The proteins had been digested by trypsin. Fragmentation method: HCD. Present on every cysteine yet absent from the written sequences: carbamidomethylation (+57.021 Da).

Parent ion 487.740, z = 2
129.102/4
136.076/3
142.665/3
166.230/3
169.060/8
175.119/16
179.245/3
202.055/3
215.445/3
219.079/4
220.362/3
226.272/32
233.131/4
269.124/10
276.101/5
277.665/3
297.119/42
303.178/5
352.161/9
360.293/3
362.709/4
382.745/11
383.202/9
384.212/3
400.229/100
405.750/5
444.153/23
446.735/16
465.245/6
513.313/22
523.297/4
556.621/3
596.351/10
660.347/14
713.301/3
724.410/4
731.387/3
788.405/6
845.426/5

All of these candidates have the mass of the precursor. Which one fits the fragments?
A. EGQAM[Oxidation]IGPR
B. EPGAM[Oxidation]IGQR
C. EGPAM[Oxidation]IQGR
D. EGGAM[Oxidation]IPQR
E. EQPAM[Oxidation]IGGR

Answer: D

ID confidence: 99%
Identified fragments: 400.23 y3+; 297.12 b4-H2O+; 444.15 b5-H2O+; 513.31 y4+; 175.12 y1+; 660.35 y5+; 596.35 y5-CH4SO+; 383.20 y3-NH3+; 169.06 b2-H2O+; 788.41 y7+; 276.10 int GAM[Oxidation]; 845.43 y8+; 303.18 y2+; 724.41 y7-CH4SO+; 219.08 int AM[Oxidation]; 731.39 y6+